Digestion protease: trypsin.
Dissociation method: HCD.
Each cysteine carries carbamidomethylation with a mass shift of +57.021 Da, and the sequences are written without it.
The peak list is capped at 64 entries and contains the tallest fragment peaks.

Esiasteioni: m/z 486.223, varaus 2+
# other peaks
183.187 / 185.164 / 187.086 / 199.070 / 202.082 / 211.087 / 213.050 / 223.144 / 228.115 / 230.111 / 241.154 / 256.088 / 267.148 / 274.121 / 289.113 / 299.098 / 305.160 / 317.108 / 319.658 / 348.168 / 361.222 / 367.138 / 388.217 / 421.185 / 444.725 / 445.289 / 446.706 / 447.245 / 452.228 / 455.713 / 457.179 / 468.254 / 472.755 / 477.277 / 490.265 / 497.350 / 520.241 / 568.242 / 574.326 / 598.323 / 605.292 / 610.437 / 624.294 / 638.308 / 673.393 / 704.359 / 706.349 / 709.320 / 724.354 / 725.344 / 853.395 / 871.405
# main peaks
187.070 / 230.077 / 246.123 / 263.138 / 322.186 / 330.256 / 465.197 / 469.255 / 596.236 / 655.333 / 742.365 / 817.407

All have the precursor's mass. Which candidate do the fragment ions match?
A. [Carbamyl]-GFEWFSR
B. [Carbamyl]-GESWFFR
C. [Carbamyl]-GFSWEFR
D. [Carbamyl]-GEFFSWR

Answer B: [Carbamyl]-GESWFFR.

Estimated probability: 0.99
Fragment ions:
m/z 202.082: a2
m/z 230.077: b2
m/z 289.113: a3
m/z 299.098: b3-H2O
m/z 305.160: y2-NH3
m/z 317.108: b3
m/z 319.658: y4-NH3^2
m/z 322.186: y2
m/z 421.185: internal SWF
m/z 452.228: y3-NH3
m/z 469.255: y3
m/z 638.308: y4-NH3
m/z 655.333: y4
m/z 724.354: y5-H2O
m/z 725.344: y5-NH3
m/z 742.365: y5
m/z 853.395: y6-H2O
m/z 871.405: y6